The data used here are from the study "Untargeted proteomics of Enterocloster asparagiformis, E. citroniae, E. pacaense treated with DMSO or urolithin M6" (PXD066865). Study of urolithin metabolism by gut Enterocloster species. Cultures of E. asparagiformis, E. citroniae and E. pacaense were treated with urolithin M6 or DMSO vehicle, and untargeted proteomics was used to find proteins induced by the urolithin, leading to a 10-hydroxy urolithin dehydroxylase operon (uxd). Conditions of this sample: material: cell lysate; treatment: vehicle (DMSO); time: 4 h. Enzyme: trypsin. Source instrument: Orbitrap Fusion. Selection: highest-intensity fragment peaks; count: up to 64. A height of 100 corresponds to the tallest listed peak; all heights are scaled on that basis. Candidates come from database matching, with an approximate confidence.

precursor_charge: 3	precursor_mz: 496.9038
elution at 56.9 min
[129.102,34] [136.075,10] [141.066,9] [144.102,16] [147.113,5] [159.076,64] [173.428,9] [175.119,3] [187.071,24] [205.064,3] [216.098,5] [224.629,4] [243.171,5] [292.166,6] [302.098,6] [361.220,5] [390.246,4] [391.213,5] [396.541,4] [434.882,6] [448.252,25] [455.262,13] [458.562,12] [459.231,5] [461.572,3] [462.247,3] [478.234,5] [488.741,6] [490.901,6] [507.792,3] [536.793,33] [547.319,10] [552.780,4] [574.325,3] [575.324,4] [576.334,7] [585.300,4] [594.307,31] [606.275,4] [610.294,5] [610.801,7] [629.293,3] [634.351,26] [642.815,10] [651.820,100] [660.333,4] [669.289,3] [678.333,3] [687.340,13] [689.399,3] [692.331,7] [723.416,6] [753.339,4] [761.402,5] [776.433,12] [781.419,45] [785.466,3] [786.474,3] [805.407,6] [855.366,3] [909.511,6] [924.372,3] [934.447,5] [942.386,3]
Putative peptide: DADDYKFSVSK(cm)R (confidence 75%)
Measured neutral mass: 1487.690 Da
Fragment assignments:
mz,ion
175.119,y1 +R
361.220,y2 +K(cm)
448.252,y3 +S
224.629,y3²⁺
547.319,y4 +V
634.351,y5 +S
781.419,y6 +F
391.213,y6²⁺
909.511,y7 +K
455.262,y7²⁺
536.793,y8²⁺ +Y
594.307,y9²⁺ +D
396.541,y9³⁺
651.820,y10²⁺ +D
434.882,y10³⁺
687.340,y11²⁺ +A
458.562,y11³⁺
187.071,b2 +DA
302.098,b3 +D
942.386,b8
585.300,y9-H2O²⁺
642.815,y10-H2O²⁺
678.333,y11-H2O²⁺
924.372,b8-H2O
159.076,a2
490.901,prec-H2O³⁺
292.166,internal YK
136.075,Imm-Y